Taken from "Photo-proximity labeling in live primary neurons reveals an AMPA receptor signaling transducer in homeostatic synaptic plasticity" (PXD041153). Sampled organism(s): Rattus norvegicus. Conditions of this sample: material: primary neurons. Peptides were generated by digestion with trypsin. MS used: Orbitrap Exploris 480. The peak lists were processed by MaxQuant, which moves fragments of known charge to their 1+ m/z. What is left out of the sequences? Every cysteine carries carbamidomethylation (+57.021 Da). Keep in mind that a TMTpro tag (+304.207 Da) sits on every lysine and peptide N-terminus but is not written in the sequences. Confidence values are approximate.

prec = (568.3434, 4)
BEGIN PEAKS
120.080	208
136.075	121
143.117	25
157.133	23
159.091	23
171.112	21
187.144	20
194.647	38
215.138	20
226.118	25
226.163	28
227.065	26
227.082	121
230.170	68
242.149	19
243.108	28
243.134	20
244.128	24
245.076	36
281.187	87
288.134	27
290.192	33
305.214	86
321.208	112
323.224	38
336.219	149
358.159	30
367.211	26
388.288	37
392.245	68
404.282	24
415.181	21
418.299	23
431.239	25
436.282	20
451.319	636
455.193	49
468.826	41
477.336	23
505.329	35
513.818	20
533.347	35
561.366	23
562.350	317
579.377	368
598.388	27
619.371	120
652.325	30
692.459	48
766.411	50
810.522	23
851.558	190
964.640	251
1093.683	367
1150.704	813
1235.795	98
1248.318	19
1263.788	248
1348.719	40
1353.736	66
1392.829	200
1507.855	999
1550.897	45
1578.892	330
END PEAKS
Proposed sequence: NKLEGLEDALQK
P(correct): 99%
Modified residues: only the fixed ones
Theoretical neutral mass: 2269.3463 Da
Precursor mass error: -0.8 ppm
Matched intensity: 73%
Cleavages seen: 10 of 11
Observed mass: 2269.344 Da
Identified fragments:
451.319: y1
226.163: y1++
579.377: y2
290.192: y2++
692.459: y3
851.558: b2
964.640: b3
1093.683: b4
1150.704: b5
1263.788: b6
1392.829: b7
1507.855: b8
1578.892: b9
561.366: y2-H2O
562.350: y2-NH3
1235.795: a6
1550.897: a9
143.117: internal-GL-CO
171.112: internal-GL
215.138: internal-LE-CO
227.065: internal-ED-H2O
242.149: internal-LQ
243.134: internal-LE
245.076: internal-ED
358.159: internal-LED
415.181: internal-GLED
305.214: cleaved tag